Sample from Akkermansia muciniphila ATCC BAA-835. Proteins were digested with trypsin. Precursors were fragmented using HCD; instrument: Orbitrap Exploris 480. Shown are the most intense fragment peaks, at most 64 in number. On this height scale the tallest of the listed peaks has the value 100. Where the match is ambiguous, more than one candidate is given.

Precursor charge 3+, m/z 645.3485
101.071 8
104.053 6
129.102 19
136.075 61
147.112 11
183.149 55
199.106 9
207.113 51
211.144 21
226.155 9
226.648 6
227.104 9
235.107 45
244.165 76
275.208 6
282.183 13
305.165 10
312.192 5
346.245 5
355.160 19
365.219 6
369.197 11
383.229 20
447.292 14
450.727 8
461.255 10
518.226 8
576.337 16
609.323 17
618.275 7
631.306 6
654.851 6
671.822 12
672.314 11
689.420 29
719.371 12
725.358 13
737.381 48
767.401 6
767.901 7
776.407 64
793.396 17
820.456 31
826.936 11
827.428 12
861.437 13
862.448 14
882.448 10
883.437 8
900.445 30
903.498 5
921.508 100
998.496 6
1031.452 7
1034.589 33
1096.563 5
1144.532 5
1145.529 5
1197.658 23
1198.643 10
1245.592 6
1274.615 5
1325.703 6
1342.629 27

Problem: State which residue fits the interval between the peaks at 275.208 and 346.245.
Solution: Between the peaks lies a gap of 71.037, matching alanine (A), for which the residue mass is 71.037.

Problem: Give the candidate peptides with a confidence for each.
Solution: PIATPEQYITMLETAKK, secure

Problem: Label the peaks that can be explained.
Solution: 101.071 Imm-Q, 104.053 Imm-M, 129.102 y1-18, 136.075 Imm-Y, 147.112 y1, 183.149 a2, 199.106 TP internal, 211.144 b2, 227.104 PE internal, 275.208 y2, 282.183 b3, 346.245 y3, 355.160 PEQ internal, 365.219 b4-18, 383.229 b4, 447.292 y4, 461.255 y8^2, 518.226 PEQY internal, 576.337 y5, 609.323 b6, 631.306 PEQYI internal, 654.851 y11-17^2, 689.420 y6, 719.371 b7-18, 737.381 b7, 767.401 y13-18^2, 767.901 y13-17^2, 776.407 y13^2, 820.456 y7, 826.936 y14^2, 862.448 y15^2, 900.445 b8, 903.498 y8-18, 921.508 y8, 1034.589 y9, 1096.563 b10-18, 1197.658 y10, 1325.703 y11